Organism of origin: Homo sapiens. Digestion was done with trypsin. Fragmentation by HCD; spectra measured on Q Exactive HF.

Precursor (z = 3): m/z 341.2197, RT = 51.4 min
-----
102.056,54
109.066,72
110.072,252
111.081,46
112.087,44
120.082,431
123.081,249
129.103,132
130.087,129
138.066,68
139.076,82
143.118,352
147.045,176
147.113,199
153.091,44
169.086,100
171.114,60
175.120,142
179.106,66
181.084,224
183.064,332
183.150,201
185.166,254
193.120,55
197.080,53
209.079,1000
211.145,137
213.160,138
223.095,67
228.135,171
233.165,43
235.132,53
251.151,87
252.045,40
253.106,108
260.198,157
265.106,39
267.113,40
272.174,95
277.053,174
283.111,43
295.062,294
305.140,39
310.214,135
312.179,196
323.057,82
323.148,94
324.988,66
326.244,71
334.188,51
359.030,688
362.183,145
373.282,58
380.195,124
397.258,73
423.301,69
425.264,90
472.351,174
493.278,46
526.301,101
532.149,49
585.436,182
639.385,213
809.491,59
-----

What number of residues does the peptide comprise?
Number of residues: 9.

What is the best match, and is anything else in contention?
- VIGIIEHLK [99%]

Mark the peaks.
| m/z | ion |
|---|---|
| 185.166 | a2 |
| 110.072 | immonium H |
| 639.385 | y5 |
| 147.113 | y1 |
| 260.198 | y2 |
| 213.160 | b2 |
| 129.103 | y1-H2O |
| 130.087 | y1-NH3 |
| 526.301 | y4 |
| 397.258 | y3 |
| 809.491 | y7 |
| 102.056 | immonium E |

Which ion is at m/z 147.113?
m/z 147.113, ion y1, the last residue (K), charge 1+.

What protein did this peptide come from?
DNA ligase 4 (LIG4, P49917), residues 637 to 645.

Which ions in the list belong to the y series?
y1, y2, y3, y4, y5 and y7.

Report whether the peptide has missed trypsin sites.
Zero missed sites.